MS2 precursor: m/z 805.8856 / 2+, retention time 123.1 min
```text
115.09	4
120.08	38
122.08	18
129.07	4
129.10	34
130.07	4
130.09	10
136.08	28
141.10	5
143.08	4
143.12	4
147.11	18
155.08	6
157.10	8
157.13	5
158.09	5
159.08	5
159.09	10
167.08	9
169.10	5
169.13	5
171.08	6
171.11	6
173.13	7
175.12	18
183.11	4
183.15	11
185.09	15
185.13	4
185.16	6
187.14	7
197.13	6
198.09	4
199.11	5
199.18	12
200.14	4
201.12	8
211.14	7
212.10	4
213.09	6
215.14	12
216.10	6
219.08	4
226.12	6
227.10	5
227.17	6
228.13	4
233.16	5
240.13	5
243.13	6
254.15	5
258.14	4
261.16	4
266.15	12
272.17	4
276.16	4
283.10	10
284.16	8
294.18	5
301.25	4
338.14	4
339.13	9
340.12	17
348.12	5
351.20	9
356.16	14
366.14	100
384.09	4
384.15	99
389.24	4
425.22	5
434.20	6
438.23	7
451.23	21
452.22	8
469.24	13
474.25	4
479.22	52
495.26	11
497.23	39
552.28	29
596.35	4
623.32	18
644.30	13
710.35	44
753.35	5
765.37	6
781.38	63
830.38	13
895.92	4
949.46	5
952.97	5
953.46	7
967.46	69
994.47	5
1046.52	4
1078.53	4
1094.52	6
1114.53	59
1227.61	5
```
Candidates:
- (pyro)-QGNTLFWASAGGSGFK | 0.99
PTMs: cyclisation to pyroglutamate on the N-terminus
Theoretical neutral mass: 1609.7525 Da
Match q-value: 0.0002
Source protein: Small ribosomal subunit protein uS11c (rps11, G9FI80)
Order not shown by the fragments: Q1-N3
Assigned peaks: 147.11 -> y1; 294.18 -> y2; 351.20 -> y3; 438.23 -> y4; 495.26 -> y5; 552.28 -> y6; 623.32 -> y7; 710.35 -> y8; 781.38 -> y9; 967.46 -> y10; 1114.53 -> y11; 1227.61 -> y12; 283.10 -> b3; 384.15 -> b4; 497.23 -> b5; 644.30 -> b6; 830.38 -> b7; 129.10 -> y1-H2O; 130.09 -> y1-NH3; 949.46 -> y10-H2O; 366.14 -> b4-H2O; 479.22 -> b5-H2O; 356.16 -> a4; 469.24 -> a5; 129.07 -> int(AG); 159.08 -> int(AS); 187.14 -> int(TL-CO); 197.13 -> int(TL-H2O); 198.09 -> int(NT-H2O); 215.14 -> int(TL); 216.10 -> int(NT); 233.16 -> int(LF-CO); 261.16 -> int(LF); 120.08 -> imm. F; 159.09 -> imm. W

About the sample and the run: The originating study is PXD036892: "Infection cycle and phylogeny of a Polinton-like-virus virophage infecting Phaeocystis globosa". Recorded for this sample: method: Q Exactive HF. For digestion, trypsin was used. The experiment used HCD for fragmentation.